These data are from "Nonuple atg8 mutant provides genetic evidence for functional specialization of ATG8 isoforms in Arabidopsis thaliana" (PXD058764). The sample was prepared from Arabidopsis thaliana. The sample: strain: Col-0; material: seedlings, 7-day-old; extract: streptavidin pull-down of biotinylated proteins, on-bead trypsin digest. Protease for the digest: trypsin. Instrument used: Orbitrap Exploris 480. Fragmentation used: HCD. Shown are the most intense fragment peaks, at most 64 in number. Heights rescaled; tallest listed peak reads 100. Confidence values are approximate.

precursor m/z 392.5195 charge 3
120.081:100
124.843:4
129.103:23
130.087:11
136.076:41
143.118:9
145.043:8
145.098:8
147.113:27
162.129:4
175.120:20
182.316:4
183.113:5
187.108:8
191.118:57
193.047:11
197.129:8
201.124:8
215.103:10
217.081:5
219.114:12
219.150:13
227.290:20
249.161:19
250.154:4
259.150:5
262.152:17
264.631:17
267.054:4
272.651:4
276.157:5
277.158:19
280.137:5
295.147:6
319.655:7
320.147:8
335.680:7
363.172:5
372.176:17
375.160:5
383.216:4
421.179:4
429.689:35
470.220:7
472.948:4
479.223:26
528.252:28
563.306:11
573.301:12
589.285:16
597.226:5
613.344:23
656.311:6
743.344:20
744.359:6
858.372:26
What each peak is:
175.120,y1
262.152,y2
528.252,y4
264.631,y4++
656.311,y5
743.344,y6
372.176,y6++
858.372,y7
429.689,y7++
479.223,y8++
219.114,b2
319.655,y5-H2O++
320.147,y5-NH3++
363.172,y6-H2O++
421.179,y7-NH3++
470.220,y8-H2O++
191.118,a2
187.108,int(VD-CO)
215.103,int(VD)
217.081,int(ES)
120.081,immonium F
Ranked matches:
1) AFVDSQHESR (confidence 0.99)
Calculated mass: 1174.5367 Da; Backbone bonds with an ion: 7 of 9; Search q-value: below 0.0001